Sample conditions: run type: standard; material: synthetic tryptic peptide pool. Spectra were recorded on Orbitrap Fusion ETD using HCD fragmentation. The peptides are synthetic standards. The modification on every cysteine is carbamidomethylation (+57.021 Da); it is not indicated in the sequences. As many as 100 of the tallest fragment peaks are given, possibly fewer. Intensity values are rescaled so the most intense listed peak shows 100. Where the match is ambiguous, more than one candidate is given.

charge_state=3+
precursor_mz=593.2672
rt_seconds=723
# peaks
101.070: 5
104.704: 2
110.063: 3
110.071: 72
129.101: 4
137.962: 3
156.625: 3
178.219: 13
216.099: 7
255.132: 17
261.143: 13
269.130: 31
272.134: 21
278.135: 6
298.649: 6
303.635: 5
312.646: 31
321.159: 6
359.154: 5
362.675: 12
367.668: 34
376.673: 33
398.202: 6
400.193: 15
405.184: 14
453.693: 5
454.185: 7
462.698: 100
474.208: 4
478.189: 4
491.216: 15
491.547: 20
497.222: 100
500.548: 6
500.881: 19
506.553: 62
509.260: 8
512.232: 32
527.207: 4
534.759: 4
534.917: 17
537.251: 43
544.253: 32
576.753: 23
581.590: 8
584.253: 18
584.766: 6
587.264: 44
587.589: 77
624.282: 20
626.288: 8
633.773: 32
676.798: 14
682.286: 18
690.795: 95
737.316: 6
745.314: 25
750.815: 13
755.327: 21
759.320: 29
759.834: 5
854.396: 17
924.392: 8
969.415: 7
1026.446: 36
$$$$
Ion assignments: 261.143 y2 | 398.202 y3 | 626.288 y5 | 755.327 y6 | 854.396 y7 | 969.415 y8 | 1026.446 y9 | 272.134 b2 | 400.193 b3 | 537.251 b4 | 269.130 b4(2+) | 624.282 b5 | 312.646 b5(2+) | 376.673 b6(2+) | 405.184 b7(2+) | 924.392 b8 | 462.698 b8(2+) | 576.753 b10(2+) | 633.773 b11(2+) | 690.795 b12(2+) | 759.320 b13(2+) | 737.316 y6-H2O | 745.314 y13-NH3(2+) | 367.668 b6-H2O(2+) | 453.693 b8-H2O(2+) | 454.185 b8-NH3(2+) | 682.286 b12-NH3(2+) | 750.815 b13-NH3(2+) | 509.260 a4 | 587.264 prec-H2O(3+) | 587.589 prec-NH3(3+) | 216.099 internal-SQ | 101.070 imm. Q | 110.071 imm. H | 759.834 b13(2+) iso1
Leading candidate: RDQHSQGDVENNHIE (very high)
Modified residues: none
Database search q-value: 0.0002
Precursor neutral mass: 1776.780 Da
Order taken from the database: R1-D2, I14-E15